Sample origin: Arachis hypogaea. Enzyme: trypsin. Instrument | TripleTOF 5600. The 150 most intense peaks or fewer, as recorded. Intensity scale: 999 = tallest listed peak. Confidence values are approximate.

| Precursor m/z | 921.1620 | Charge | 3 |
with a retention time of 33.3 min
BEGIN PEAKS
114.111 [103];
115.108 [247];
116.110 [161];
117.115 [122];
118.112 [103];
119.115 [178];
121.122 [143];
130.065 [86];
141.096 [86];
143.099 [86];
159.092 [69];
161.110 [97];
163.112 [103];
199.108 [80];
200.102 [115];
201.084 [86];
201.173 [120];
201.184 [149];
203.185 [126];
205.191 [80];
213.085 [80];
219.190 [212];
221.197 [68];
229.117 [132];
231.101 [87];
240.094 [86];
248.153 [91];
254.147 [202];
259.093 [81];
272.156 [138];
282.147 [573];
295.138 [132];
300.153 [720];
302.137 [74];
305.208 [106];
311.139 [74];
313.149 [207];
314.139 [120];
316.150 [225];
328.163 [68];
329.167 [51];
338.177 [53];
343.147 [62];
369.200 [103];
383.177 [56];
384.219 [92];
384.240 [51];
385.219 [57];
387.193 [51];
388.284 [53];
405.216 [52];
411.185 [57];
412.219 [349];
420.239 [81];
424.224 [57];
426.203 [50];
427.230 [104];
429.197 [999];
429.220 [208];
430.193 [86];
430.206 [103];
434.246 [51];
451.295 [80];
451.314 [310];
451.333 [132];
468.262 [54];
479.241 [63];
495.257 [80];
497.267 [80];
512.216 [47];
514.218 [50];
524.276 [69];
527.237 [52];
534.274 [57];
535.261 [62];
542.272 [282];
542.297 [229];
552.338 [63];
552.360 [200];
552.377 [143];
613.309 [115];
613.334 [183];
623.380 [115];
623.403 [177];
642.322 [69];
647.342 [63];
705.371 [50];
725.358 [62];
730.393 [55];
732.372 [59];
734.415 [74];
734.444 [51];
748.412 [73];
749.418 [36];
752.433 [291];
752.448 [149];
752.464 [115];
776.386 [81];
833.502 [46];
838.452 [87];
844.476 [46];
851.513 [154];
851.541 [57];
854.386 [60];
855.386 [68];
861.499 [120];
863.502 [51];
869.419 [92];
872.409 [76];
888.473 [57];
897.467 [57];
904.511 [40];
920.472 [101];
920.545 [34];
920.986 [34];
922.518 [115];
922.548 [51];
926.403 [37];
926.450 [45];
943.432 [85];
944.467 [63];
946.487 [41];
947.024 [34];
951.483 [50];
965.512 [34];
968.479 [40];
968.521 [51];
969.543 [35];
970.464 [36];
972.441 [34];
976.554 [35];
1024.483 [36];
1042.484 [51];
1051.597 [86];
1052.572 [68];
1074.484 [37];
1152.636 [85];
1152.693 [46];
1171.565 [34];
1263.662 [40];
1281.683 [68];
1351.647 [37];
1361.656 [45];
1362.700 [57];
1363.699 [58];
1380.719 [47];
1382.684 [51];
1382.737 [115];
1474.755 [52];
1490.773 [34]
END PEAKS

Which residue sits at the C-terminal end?
Lysine, symbol K.

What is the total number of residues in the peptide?
23 amino acid residues.

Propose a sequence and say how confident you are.
[Acetyl]-ASVEIAQQVPTNVTETEAVEATK[iTRAQ8plex] (prob. 0.99)

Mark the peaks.
451.314 is y1, 552.360 is y2, 623.403 is y3, 752.448 is y4, 851.513 is y5, 1051.597 is y7, 1152.636 is y8, 1281.683 is y9, 1382.737 is y10, 897.467 is y14^2, 201.084 is b2, 300.153 is b3, 429.197 is b4, 542.272 is b5, 613.309 is b6, 869.419 is b8, 734.444 is y4-H2O, 833.502 is y5-H2O, 1263.662 is y9-H2O, 888.473 is y14-H2O^2, 282.147 is b3-H2O, 411.185 is b4-H2O, 524.276 is b5-H2O, 951.483 is b9-NH3, 1362.700 is b13-NH3, 272.156 is a3, 295.138 is internal PTN-H2O, 313.149 is internal PTN, 316.150 is internal SVE, 412.219 is internal VPTN, 427.230 is internal AQQV, 114.111 is reporter, 115.108 is reporter, 116.110 is reporter, 117.115 is reporter, 118.112 is reporter, 119.115 is reporter, 121.122 is reporter, 1363.699 is b13-NH3 13C

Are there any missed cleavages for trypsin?
The peptide contains none.